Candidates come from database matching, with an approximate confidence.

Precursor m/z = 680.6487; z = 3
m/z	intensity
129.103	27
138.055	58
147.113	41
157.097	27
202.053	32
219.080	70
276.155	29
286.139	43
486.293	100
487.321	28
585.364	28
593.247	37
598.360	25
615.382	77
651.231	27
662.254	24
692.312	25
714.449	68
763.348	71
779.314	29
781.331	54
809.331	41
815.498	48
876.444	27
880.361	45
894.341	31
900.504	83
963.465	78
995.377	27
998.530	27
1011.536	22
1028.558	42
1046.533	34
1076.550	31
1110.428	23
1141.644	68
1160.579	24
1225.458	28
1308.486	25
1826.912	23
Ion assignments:
m/z 129.103: y(1)-H2O
m/z 147.113: y(1)
m/z 487.321: y(4)
m/z 593.247: internal-C[Carbamidomethyl]REF
m/z 598.360: y(5)-NH3
m/z 615.382: y(5)
m/z 662.254: b(5)
m/z 714.449: y(6)
m/z 781.331: a(6)
m/z 809.331: b(6)
m/z 815.498: y(7)
m/z 880.361: b(7)
m/z 995.377: b(8)
m/z 1110.428: b(9)
m/z 1160.579: y(10)
m/z 1225.458: b(10)
m/z 1308.486: b(11)-H2O
Putative IDs:
1. TDC[Carbamidomethyl]REFADDDTVQNIIK 0.99
Chemical formula: C84H134N24O33S | Precursor mass error: -1.1 ppm | Matched intensity: 39% | Cleavages seen: 10 of 16 | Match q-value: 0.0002 | Species: Trichoplusia ni | Precursor neutral mass: 2038.924 Da | Order taken from the database: T1-E5, N14-I16

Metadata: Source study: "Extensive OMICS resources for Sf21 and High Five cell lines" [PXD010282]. Species in the dataset: Spodoptera frugiperda and Trichoplusia ni. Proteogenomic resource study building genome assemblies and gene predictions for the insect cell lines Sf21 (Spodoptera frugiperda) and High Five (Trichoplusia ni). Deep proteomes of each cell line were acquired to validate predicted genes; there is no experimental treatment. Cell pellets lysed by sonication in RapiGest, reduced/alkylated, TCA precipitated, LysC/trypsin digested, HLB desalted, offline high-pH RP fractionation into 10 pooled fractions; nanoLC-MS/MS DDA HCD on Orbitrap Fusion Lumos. Conditions of this sample: strain: High Five; material: cells; extract: tryptic peptides, high pH reversed-phase prefractionated; method: MaxQuant Andromeda peak list, HCD FTMS. Enzyme used for proteolysis: trypsin. Peaks come from MaxQuant's processed lists, in which most multiply charged fragments are given as 1+.